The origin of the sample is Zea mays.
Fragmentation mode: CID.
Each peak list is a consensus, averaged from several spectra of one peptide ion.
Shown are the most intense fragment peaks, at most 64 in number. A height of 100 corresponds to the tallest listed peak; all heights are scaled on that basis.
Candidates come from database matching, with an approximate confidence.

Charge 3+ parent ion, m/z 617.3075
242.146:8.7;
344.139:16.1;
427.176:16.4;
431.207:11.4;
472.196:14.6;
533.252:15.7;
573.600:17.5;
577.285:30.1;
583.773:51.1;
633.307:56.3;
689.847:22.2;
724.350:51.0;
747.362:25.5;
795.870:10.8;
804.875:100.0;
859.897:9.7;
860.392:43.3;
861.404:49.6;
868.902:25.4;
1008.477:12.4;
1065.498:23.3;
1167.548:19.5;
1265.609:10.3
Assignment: LQDDIVTGFHFSVSER (almost certain, 99%)
Theoretical neutral mass: 1848.9006 Da | Share of listed intensity explained: 92% | Cleavages seen: 11 of 15 | Organism: Zea mays | Order not shown by the fragments: S12-R16
Annotation:
242.146:8.7 = b2+;
344.139:16.1 = int(DDI);
427.176:16.4 = n/a;
431.207:11.4 = y7++;
472.196:14.6 = b4+;
533.252:15.7 = y9++;
573.600:17.5 = n/a;
577.285:30.1 = y5+;
583.773:51.1 = y10++;
633.307:56.3 = y11++;
689.847:22.2 = y12++;
724.350:51.0 = y6+;
747.362:25.5 = y13++;
795.870:10.8 = y14-H2O++;
804.875:100.0 = y14++;
859.897:9.7 = y15-H2O++;
860.392:43.3 = y15-NH3++;
861.404:49.6 = y7+;
868.902:25.4 = y15++;
1008.477:12.4 = y8+;
1065.498:23.3 = y9+;
1167.548:19.5 = n/a;
1265.609:10.3 = y11+